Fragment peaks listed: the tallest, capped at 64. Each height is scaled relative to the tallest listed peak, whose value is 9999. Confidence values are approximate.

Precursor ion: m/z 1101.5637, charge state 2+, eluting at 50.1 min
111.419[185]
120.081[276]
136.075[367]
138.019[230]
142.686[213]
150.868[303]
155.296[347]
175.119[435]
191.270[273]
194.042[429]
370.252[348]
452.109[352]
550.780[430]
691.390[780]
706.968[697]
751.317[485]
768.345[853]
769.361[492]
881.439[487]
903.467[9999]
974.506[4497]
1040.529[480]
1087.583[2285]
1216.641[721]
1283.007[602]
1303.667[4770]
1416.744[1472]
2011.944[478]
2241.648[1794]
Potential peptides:
#1 IDLSNNQISELAPDAFQGLR isolated at M+1 - 0.90
Modifications: none
Chemical formula: C95H153N27O33
Share of listed intensity explained: 76%
Backbone bonds with an ion: 8 of 19
Protein match: Slit homolog 2 protein (SLIT2, O94813)
Protein positions: 329-348
Species: Homo sapiens
Neutral mass: 2201.113 Da (M+1 peak)
Order not fixed by the main ion series: I1-Q7, P13-D14, A15-L19
Explained peaks:
* 120.081 = immonium F
* 175.119 = y1+
* 691.390 = y6+
* 768.345 = b7-NH3+
* 881.439 = b8-NH3+
* 903.467 = y8+
* 974.506 = y9+
* 1087.583 = y10+
* 1216.641 = y11+
* 1303.667 = y12+
* 1416.744 = y13+

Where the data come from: The sample is from Homo sapiens. Enzyme used for proteolysis: trypsin. The method of fragmentation was HCD.